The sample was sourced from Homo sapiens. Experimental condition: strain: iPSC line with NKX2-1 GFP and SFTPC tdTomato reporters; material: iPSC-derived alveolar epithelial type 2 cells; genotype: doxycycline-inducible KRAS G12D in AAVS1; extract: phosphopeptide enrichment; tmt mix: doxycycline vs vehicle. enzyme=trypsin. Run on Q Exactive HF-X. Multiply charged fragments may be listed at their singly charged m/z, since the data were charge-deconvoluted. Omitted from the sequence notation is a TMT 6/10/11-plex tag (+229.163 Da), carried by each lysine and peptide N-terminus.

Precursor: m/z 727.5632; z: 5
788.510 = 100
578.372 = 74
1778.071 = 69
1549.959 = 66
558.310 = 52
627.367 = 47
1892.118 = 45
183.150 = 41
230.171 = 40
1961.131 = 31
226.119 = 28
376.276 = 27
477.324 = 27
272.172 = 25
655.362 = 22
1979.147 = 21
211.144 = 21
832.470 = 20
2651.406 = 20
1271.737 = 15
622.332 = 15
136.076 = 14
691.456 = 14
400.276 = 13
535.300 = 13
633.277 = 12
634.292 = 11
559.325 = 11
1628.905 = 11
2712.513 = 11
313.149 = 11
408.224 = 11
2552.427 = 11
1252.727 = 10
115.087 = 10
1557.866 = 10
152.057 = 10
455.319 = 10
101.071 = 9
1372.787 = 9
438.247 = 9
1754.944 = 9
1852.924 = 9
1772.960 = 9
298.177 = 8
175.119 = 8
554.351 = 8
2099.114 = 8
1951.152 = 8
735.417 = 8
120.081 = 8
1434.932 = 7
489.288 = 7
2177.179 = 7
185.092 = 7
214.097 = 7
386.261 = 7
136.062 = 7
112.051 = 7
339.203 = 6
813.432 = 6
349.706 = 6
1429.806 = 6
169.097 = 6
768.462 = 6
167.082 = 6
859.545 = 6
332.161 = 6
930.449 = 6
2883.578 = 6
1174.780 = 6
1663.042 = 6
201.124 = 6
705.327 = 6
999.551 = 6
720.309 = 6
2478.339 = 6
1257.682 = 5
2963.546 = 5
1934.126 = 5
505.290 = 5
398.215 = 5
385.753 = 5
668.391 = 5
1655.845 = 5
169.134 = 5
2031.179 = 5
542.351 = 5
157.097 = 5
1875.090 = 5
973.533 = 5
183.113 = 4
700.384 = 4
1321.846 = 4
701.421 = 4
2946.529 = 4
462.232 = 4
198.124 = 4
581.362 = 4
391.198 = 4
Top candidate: GIPGFGNTGNISGAPVTYPSAGAQGVNNTASGNNSR (toss-up, 60%)
Labelled peaks: imm Q (101.071); imm F (120.081); imm Y (136.076); y1 (175.119); tag ion (230.171); b2 (400.276); b4 (554.351); y6 (634.292); b5 (701.421); y7 (705.327); b8 (973.533); b11 (1257.682)